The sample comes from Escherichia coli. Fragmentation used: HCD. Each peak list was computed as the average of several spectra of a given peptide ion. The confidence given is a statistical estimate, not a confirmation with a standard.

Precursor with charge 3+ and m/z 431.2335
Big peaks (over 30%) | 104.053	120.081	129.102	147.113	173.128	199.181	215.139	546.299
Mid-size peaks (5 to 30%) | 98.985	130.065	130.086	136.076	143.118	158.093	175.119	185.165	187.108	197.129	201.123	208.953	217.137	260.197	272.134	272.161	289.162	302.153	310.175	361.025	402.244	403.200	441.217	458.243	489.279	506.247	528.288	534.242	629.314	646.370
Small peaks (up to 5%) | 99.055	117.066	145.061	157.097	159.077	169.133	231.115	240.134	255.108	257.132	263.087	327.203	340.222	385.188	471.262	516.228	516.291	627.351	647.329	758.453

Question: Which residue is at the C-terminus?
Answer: Arginine, R.

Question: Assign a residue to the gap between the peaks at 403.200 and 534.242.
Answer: Measured gap 131.042 versus residue mass 131.040: a match to methionine (M).

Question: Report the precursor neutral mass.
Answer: The value is 1290.679 Da, the product of (m/z − 1.00728) and 3.

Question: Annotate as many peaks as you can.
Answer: 175.119: y1 +R | 289.162: y2 +N | 402.244: y3 +I | 489.279: y4 +S | 546.299: y5 +G | 758.453: y7 +LV | 159.077: b2 +TG | 272.161: b3 +L | 403.200: b4 +M | 534.242: b5 +M | 647.329: b6 +L | 158.093: y1-NH3 | 272.134: y2-NH3 | 471.262: y4-H2O | 528.288: y5-H2O | 385.188: b4-H2O | 516.228: b5-H2O | 629.314: b6-H2O | 506.247: a5 | 302.153: int(GLM) | 104.053: immonium M

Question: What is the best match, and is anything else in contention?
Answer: TGLMMLVGSINR
Probability: 0.99